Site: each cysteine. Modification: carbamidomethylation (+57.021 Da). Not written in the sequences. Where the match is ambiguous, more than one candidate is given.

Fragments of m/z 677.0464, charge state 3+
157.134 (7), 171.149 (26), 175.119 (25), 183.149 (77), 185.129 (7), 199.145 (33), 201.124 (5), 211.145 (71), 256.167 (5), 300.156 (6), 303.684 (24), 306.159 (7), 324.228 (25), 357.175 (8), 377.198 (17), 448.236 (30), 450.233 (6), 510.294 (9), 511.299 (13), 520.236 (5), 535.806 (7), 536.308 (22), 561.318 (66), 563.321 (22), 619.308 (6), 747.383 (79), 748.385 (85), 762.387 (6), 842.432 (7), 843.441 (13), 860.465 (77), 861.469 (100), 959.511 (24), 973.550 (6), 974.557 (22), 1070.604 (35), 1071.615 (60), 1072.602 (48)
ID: VVLQDFTGVPLLADIAAMR, probability 0.99
Mods: none
Formula: C92H153N23O26S
Backbone bonds with an ion: 9 of 18
Observed mass: 2028.117 Da
Order taken from the database: L3-V9, A13-D14
Explained peaks:
ion	m/z
internal LA-CO	157.134
a2+	171.149
y1+	175.119
internal PL-CO	183.149
internal LA	185.129
b2+	199.145
internal PL	211.145
internal IAA	256.167
internal LAD	300.156
y2+	306.159
internal PLL	324.228
internal LQD	357.175
y3+	377.198
y4+	448.236
internal PLLAD	510.294
y10++	535.806
y5+	561.318
y7+	747.383
b8-H2O+	842.432
b9+	959.511
y9+	973.550
y10+	1070.604

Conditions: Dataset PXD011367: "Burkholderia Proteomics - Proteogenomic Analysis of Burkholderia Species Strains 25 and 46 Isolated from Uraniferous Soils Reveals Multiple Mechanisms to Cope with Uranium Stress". The sample was obtained from Burkholderia sp. H5.7(2011). Sample conditions: strain: SRS-46; genome: SAMN08567954; material: cells; treatment: untreated (no uranium); dose: 0 µM uranium; time: 1 day; medium: 4 M medium with 0.04% yeast extract. Protein cleavage by trypsin. Mass spectrometer used: Q Exactive.